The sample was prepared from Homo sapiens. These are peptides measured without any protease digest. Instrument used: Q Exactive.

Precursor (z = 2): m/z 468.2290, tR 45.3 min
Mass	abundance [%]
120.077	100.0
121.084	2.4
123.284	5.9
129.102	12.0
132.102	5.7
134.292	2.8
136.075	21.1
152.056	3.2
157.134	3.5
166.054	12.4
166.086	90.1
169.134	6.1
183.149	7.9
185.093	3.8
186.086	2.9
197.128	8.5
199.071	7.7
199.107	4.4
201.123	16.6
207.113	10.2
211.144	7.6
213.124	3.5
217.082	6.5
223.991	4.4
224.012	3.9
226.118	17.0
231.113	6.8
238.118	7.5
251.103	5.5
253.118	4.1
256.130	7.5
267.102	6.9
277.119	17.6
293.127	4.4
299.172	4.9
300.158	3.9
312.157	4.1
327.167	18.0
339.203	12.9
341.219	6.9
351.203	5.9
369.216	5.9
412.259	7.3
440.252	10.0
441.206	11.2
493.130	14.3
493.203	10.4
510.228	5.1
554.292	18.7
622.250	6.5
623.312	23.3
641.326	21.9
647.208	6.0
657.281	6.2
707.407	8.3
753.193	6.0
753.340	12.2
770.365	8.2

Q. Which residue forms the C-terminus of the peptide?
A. Phenylalanine, F.

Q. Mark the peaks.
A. 166.09: y1, 183.15: a2, 211.14: b2, 238.12: PSA-H2O internal, 256.13: PSA internal, 277.12: y2-H2O, 327.17: PSAA internal, 341.22: a4, 351.20: b4-H2O, 369.22: b4, 440.25: b5, 441.21: PSAAN internal, 554.29: b6, 623.31: b7-H2O, 641.33: b7, 753.34: b8-NH3, 770.37: b8

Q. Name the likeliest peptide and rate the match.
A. LPSAANSEF [98%]

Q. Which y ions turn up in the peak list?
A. y1.

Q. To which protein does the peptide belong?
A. Transcriptional repressor p66-beta (GATAD2B, Q8WXI9), residues 380 to 388.